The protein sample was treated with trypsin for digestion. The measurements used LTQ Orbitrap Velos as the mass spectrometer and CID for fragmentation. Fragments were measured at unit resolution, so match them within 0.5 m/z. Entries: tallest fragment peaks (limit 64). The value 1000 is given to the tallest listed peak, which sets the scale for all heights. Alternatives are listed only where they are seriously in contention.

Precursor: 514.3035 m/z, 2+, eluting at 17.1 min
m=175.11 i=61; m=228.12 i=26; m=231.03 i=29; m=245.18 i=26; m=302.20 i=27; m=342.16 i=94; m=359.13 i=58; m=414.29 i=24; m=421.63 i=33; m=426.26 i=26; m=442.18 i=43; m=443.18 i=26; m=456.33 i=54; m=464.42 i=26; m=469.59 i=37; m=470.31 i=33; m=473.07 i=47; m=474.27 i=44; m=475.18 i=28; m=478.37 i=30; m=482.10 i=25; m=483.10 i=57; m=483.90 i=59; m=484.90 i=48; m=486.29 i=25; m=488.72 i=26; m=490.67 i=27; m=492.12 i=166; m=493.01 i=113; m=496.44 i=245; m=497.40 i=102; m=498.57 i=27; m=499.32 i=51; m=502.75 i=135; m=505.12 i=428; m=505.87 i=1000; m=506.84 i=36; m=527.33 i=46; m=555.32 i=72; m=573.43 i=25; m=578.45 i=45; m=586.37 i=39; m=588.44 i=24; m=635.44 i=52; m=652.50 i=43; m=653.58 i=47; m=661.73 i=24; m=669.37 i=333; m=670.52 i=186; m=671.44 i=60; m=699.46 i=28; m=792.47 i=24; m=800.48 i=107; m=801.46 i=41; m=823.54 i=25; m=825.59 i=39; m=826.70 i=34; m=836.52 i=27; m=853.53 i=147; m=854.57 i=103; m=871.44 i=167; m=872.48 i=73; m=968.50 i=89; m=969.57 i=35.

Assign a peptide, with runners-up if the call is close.
RATLLNPSR - 0.99

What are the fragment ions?
m/z 175.11: y1 +R
m/z 359.13: y3 +PS
m/z 586.37: y5 +LN
m/z 699.46: y6 +L
m/z 800.48: y7 +T
m/z 871.44: y8 +A
m/z 228.12: b2 +RA
m/z 442.18: b4 +TL
m/z 555.32: b5 +L
m/z 669.37: b6 +N
m/z 853.53: b8 +PS
m/z 245.18: y2-NH3
m/z 342.16: y3-NH3
m/z 836.52: b8-NH3
m/z 414.29: a4
m/z 527.33: a5
m/z 505.12: precursor-H2O^2
m/z 670.52: b6 M+1
m/z 801.46: y7 M+1
m/z 854.57: b8 M+1
m/z 872.48: y8 M+1

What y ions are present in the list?
y1, y3, y5, y6, y7 and y8.

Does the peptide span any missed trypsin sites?
Missed after R1; count 1.

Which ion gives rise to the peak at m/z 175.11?
The m/z 175.11 peak is y1, meaning the last residue (R), charge 1+.